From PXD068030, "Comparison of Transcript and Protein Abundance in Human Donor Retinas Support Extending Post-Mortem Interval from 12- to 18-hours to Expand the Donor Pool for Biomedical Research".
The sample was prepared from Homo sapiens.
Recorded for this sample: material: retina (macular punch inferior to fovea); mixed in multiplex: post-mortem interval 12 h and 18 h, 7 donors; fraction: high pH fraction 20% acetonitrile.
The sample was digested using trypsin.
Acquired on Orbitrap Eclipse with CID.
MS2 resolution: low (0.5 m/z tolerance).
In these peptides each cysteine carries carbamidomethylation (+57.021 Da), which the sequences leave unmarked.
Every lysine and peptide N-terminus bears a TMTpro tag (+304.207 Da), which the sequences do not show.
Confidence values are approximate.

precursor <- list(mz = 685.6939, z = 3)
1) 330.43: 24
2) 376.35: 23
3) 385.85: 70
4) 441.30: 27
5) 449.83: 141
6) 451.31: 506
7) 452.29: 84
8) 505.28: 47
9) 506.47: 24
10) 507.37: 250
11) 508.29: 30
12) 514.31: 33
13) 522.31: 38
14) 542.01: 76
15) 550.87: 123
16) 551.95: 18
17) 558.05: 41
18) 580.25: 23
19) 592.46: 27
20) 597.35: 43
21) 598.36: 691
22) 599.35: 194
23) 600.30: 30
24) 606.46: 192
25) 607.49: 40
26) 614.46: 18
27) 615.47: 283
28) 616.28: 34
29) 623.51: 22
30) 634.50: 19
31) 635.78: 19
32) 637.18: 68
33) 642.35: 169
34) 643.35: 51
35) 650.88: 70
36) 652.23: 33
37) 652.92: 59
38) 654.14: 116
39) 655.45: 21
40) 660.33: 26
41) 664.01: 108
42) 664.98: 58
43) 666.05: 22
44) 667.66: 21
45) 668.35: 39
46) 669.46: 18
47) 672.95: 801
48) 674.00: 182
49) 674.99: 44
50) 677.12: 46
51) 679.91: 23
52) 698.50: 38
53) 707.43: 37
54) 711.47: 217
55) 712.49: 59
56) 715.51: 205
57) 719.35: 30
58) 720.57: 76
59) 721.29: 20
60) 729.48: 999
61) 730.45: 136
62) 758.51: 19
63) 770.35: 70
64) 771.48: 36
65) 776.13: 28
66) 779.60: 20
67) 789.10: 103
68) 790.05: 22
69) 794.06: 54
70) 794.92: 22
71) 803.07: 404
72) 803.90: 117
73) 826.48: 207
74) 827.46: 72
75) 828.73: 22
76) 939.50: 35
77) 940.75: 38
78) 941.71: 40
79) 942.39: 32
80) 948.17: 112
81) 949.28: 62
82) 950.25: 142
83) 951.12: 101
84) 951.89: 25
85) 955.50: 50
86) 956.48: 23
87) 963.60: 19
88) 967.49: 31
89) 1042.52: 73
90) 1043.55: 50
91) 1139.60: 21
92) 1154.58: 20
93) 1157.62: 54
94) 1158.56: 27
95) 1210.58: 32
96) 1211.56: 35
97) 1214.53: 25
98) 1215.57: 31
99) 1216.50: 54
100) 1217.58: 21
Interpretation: AEHQQDSEDLFK
Match confidence: very strong
Modified residues: only the fixed ones; Chemical formula: C77[13C]14H141N19[15N]4O30; Error: +1.6 ppm; Backbone bonds with an ion: 11 of 11; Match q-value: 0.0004; Protein match: SUN domain-containing protein 2 (SUN2, Q9UH99); Position in protein: 364-375; Taxon: Homo sapiens; Residues the ladder does not order: none
Assignments: 729.48: b10^2+ | 672.95: b9^2+ | 598.36: y2 | 451.31: y1 | 803.07: b11^2+ | 615.47: b8^2+ | 507.37: b6^2+ | 711.47: y3 | 826.48: y4 | 599.35: y2 iso1 | 606.46: b8-H2O^2+ | 642.35: b3 | 449.83: b5^2+ | 550.87: b7^2+ | 664.01: b9-H2O^2+ | 452.29: y1 iso1 | 1042.52: y6 | 827.46: y4 iso1 | 770.35: b4 | 712.49: y3 iso1 | 1157.62: y7 | 1043.55: y6 iso1 | 955.50: y5 | 505.28: b2 | 707.43: y9^2+ | 771.48: b4 iso1 | 1158.56: y7 iso1 | 956.48: y5 iso1 | 376.35: b1